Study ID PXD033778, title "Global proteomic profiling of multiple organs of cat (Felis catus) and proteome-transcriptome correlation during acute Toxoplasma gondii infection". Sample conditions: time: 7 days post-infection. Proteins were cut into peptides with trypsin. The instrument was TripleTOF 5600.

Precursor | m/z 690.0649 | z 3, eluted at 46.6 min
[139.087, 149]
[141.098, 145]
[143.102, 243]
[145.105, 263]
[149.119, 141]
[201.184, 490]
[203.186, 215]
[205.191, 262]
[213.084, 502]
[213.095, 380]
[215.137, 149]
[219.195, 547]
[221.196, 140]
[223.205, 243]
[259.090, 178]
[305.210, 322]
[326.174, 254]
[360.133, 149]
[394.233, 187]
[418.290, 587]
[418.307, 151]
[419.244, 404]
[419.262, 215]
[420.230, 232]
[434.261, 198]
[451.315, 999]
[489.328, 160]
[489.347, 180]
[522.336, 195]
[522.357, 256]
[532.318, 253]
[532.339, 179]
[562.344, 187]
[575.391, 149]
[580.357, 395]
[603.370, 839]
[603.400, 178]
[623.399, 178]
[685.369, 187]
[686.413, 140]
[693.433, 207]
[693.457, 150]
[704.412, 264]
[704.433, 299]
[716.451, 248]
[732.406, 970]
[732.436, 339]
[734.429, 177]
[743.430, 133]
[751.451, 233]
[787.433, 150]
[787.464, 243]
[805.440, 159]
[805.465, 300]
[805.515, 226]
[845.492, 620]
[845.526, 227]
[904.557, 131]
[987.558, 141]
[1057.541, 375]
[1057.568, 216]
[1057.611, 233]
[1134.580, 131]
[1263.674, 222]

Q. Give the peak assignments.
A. 451.32 -> y(1) | 522.36 -> y(2) | 623.40 -> y(3) | 751.45 -> y(4) | 418.29 -> b(1) | 489.33 -> b(2) | 603.37 -> b(3) | 732.41 -> b(4) | 845.49 -> b(5) | 1057.57 -> b(7) | 734.43 -> y(4)-NH3 | 704.41 -> a(4) | 305.21 -> intact tag

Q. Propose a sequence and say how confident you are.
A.
- [iTRAQ8plex]-LANELPDLFQTAK[iTRAQ8plex]	high

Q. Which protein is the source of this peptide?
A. Tight junction protein 2 (TJP2, A0ABI7ZKL8), residues 843 to 855.